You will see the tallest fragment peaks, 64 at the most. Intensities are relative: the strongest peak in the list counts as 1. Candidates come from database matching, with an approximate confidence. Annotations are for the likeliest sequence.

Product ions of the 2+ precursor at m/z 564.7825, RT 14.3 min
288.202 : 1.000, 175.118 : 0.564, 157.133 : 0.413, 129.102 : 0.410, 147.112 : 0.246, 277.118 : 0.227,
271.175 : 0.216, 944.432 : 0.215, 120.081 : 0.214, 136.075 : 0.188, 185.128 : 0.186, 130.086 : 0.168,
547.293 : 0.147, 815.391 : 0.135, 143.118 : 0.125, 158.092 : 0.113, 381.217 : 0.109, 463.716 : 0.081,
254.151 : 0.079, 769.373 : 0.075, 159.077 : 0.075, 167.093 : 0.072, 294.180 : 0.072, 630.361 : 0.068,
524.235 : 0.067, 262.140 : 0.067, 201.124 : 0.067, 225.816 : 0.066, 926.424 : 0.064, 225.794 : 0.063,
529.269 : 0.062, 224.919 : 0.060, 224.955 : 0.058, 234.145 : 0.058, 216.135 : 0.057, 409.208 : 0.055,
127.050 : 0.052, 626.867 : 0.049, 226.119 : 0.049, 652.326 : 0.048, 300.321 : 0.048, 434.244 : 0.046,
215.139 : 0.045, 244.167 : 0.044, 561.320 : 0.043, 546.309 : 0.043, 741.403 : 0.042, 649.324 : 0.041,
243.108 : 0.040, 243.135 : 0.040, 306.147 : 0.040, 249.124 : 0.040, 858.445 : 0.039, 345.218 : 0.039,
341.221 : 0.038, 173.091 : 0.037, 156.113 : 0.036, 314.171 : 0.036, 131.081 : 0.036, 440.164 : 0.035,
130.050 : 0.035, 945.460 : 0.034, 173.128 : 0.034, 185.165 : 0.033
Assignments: 157.133 a(2), 129.102 y(1)-18, 147.112 y(1), 944.432 y(7), 120.081 imm F, 136.075 imm Y, 185.128 b(2), 130.086 y(1)-17, 815.391 y(6), 463.716 y(7)-18^2+, 524.235 y(4), 262.140 y(2), 926.424 y(7)-18, 529.269 y(8)^2+, 409.208 y(3), 652.326 y(5), 314.171 b(3)
Possible identities:
- ALEYKDFDK	0.99
Modified residues: none
Precursor mass error: +0.5 ppm
Explained intensity: 37%
Backbone bonds with an ion: 8 of 8
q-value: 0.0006
Order not fixed by the main ion series: none

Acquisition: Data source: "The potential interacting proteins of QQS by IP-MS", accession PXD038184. The origin of the sample is Arabidopsis thaliana. Peptides were generated by digestion with trypsin. These are HCD spectra acquired on LTQ.